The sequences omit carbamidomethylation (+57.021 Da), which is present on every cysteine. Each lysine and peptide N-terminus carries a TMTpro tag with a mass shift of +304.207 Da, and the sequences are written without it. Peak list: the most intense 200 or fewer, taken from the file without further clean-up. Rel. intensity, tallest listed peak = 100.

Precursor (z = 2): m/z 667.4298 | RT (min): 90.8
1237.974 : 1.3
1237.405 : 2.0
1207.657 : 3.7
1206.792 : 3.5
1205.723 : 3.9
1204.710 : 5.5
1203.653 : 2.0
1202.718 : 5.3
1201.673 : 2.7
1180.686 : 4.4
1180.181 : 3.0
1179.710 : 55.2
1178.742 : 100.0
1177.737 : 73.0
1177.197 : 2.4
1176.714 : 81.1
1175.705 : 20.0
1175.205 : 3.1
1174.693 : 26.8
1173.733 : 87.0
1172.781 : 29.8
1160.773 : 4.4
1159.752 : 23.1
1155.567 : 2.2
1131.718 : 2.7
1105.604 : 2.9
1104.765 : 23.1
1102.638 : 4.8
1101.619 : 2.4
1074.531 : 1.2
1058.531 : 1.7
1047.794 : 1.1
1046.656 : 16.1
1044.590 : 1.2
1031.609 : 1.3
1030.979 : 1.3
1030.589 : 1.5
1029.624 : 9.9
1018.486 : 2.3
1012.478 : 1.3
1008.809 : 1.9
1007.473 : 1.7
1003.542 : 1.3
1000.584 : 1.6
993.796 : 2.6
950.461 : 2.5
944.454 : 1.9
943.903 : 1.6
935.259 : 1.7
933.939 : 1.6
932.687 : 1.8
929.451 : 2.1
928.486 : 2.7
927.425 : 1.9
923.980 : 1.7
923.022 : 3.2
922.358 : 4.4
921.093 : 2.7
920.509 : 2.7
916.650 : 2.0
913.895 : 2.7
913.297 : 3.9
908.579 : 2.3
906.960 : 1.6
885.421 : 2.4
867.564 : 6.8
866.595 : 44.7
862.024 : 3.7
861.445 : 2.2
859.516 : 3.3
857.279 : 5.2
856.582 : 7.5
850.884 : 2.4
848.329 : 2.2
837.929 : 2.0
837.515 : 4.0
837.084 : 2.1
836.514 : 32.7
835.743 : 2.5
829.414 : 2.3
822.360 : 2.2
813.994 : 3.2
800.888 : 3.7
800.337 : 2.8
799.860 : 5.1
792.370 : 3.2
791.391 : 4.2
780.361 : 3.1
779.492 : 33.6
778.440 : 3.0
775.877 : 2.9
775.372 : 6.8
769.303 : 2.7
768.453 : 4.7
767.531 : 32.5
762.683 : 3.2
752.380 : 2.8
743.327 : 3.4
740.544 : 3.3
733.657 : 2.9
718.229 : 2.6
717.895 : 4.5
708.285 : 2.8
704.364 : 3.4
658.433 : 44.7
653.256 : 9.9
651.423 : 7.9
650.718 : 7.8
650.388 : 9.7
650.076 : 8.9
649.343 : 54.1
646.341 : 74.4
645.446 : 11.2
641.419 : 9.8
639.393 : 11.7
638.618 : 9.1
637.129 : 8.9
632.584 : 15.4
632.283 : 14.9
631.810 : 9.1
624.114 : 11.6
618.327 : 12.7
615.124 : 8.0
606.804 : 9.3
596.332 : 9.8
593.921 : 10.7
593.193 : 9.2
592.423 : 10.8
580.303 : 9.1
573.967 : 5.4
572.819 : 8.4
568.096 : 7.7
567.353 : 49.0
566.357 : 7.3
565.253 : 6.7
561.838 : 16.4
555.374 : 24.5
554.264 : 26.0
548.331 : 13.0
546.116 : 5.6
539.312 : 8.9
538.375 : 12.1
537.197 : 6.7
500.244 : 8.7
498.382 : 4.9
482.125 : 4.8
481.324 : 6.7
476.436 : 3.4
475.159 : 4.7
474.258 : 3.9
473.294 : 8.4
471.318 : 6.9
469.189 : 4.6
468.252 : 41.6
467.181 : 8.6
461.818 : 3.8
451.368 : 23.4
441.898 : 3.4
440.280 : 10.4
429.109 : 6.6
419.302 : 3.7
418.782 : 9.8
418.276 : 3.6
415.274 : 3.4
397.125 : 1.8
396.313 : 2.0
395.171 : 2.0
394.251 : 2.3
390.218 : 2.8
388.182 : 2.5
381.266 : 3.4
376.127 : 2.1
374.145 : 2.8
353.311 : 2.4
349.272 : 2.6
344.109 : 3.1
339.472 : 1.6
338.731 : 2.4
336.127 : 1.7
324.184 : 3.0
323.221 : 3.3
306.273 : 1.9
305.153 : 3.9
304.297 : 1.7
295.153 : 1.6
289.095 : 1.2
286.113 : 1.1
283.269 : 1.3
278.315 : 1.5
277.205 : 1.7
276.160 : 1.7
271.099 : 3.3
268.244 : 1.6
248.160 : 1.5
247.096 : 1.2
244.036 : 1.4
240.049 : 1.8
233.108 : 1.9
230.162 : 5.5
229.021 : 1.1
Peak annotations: a1 (440.280); y4-17 (481.324); y5 (555.374); b2 (567.353); y6-17 (651.423); parent-18^2 (658.433); y7 (767.531); b4 (779.492); b5 (836.514); b5 isotope (837.515); y8 (866.595); b7 (1046.656); b8 (1159.752); b8 isotope (1160.773)
Candidates, best first:
- YVVLGPLLR - 99%
Modifications: only the fixed ones
Formula: C58[13C]7H109N13[15N]2O14
Calculated mass: 1332.8454 Da
Precursor error: -0.3 ppm
Intensity explained: 19%
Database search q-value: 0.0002
Species: Streptomyces formicae
Precursor neutral mass: 1332.845 Da
Stretches of unproven order: V3-L4, P6-L7

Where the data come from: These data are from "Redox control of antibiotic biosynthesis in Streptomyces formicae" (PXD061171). Species: Streptomyces formicae. The sample: material: whole-cell biomass; medium: SFM agar; time: 5 days growth. Protease used: trypsin. Mass spectrometer: Orbitrap Eclipse. Fragmentation method: CID.